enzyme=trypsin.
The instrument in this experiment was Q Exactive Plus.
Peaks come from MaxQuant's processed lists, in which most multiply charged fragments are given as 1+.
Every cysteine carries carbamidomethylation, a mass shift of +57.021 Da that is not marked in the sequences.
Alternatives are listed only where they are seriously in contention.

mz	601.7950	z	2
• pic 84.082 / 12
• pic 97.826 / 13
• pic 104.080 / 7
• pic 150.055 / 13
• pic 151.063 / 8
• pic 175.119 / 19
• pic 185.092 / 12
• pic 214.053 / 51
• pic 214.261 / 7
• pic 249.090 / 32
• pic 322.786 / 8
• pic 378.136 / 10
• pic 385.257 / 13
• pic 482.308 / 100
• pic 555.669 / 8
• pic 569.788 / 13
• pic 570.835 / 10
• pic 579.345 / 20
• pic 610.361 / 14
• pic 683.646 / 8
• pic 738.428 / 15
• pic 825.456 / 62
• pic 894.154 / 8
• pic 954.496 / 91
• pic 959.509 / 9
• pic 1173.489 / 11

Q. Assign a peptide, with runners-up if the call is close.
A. TM[Oxidation]ESQQPPIR
Est. probability: 0.99

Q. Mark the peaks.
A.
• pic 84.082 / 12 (?)
• pic 97.826 / 13 (?)
• pic 104.080 / 7 (?)
• pic 150.055 / 13 (?)
• pic 151.063 / 8 (?)
• pic 175.119 / 19 (y1)
• pic 185.092 / 12 (b2-CH4SO)
• pic 214.053 / 51 (?)
• pic 214.261 / 7 (?)
• pic 249.090 / 32 (b2)
• pic 322.786 / 8 (?)
• pic 378.136 / 10 (b3)
• pic 385.257 / 13 (y3)
• pic 482.308 / 100 (y4)
• pic 555.669 / 8 (?)
• pic 569.788 / 13 (?)
• pic 570.835 / 10 (?)
• pic 579.345 / 20 (?)
• pic 610.361 / 14 (y5)
• pic 683.646 / 8 (?)
• pic 738.428 / 15 (y6)
• pic 825.456 / 62 (y7)
• pic 894.154 / 8 (?)
• pic 954.496 / 91 (y8)
• pic 959.509 / 9 (?)
• pic 1173.489 / 11 (?)

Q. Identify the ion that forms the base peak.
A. The ion at m/z 482.308 is y4, corresponding to the last 4 residues (PPIR), charge 1+.

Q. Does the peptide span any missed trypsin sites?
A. It has none.

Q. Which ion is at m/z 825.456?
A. At m/z 825.456: y7, corresponding to the last 7 residues (SQQPPIR), charge 1+.